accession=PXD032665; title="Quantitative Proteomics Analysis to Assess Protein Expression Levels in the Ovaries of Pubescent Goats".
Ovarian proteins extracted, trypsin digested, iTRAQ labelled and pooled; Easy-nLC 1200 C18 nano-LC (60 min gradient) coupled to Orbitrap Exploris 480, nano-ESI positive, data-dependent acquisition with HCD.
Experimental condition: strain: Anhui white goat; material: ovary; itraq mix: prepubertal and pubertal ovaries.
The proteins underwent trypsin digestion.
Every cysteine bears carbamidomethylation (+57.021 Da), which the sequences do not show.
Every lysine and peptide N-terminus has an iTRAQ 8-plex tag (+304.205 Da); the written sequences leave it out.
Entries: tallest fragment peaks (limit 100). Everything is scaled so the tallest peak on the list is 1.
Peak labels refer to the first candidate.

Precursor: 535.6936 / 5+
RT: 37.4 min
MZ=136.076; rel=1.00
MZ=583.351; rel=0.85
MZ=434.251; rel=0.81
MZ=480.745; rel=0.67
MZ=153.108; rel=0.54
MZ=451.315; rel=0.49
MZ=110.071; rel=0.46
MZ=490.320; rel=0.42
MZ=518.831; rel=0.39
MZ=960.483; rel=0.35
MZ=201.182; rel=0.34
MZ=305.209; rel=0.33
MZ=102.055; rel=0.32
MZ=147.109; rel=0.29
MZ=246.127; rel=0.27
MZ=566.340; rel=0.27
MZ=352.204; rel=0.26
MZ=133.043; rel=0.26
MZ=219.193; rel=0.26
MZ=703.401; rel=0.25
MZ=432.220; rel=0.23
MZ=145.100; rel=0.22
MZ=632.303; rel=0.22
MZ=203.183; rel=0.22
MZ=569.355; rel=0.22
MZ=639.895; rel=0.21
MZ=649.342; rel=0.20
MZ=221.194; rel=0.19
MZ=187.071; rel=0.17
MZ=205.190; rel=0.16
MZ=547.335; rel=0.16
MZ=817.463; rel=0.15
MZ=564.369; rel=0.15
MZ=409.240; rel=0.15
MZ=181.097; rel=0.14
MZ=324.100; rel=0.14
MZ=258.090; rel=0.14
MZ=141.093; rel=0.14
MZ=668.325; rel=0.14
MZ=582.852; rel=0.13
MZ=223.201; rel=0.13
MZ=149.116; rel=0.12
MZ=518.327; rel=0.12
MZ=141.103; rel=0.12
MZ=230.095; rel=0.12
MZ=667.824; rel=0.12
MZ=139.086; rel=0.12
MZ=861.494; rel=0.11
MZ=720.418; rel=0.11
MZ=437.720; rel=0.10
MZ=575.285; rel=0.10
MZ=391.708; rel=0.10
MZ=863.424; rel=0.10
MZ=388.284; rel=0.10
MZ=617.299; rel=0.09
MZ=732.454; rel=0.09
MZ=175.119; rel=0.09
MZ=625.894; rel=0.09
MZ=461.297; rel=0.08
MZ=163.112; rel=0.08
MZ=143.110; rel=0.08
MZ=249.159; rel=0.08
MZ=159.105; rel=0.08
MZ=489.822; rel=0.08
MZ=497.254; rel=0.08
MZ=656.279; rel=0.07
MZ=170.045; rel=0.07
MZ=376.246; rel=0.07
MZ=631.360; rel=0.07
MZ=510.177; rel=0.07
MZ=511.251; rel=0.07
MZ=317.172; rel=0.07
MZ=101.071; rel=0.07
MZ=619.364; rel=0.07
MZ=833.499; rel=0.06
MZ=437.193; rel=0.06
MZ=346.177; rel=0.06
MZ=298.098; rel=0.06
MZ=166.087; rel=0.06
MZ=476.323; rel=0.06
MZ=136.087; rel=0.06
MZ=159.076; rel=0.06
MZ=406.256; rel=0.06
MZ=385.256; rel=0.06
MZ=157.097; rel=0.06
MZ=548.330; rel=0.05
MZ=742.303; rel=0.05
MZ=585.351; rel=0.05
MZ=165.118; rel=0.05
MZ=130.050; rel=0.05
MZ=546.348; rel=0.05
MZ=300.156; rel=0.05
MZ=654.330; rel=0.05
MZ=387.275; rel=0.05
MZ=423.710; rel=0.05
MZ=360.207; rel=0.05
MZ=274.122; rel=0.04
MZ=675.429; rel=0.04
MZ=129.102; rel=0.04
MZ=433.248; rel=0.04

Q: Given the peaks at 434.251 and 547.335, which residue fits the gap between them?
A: The distance between the peaks is 113.084, which fits the residue mass of leucine or isoleucine (L/I), 113.084.

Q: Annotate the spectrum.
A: y1 +K at 451.315 | y2 +D at 566.340 | y3 +H at 703.401 | y3++ at 352.204 | y4 +C at 863.424 | y4++ at 432.220 | y5 +P at 960.483 | y5++ at 480.745 | y7++ +CL at 617.299 | b1 +E at 434.251 | b2 +L at 547.335 | b3++ +K at 490.320 | b4++ +G at 518.831 | b5++ +E at 583.351 | b6++ +L at 639.895 | y2-H2O at 548.330 | y4-NH3++ at 423.710 | a1 at 406.256 | int. GE-CO at 159.076 | int. GE at 187.071 | int. PC-CO at 230.095 | int. CL-CO at 246.127 | int. PC at 258.090 | int. CL at 274.122 | int. YC at 324.100 | int. KGE at 619.364 | int. LKGE at 732.454 | Imm-E at 102.055 | Imm-H at 110.071 | Imm-C(cam) at 133.043 | Imm-Y at 136.076 | tag ion at 305.209

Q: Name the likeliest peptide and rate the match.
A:
1. ELKGELYCLPCHDK (99%)

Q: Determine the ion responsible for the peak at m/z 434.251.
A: That's b1 at m/z 434.251, in other words the first residue (E), charge 1+.

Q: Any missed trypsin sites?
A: Cleavage did not occur after K3; the total is 1.